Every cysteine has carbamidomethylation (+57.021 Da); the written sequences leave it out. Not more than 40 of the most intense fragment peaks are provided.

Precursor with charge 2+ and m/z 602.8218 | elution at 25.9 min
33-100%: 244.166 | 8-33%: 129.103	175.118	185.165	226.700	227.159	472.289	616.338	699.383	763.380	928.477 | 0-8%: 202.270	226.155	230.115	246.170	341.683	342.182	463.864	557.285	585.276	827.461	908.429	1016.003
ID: VLTQM(+15.99)GSPSIR (confidence 90%)
Theoretical neutral mass: 1203.6282 Da | Bonds covered: 4 of 10 | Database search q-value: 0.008 | From protein: Mothers against decapentaplegic homolog 3 (SMAD3, P84022) | Protein positions: 410-420 | Species: Homo sapiens | Observed mass: 1203.629 Da
Assignments:
- y1, 175.118
- a2, 185.165
- y4, 472.289
- y6, 616.338
- y7-CH4SO, 699.383
- y7, 763.380

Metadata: Organism: Homo sapiens. Recorded for this sample: strain: HEK293T; material: nuclear extract; extract: pull-down with biotinylated G4-containing core promoter DNA; treatment: TMPyP4; dose: 20 µM. Digestion protease: trypsin. For these measurements the instrument was Orbitrap Exploris 480 and fragmentation was done by HCD.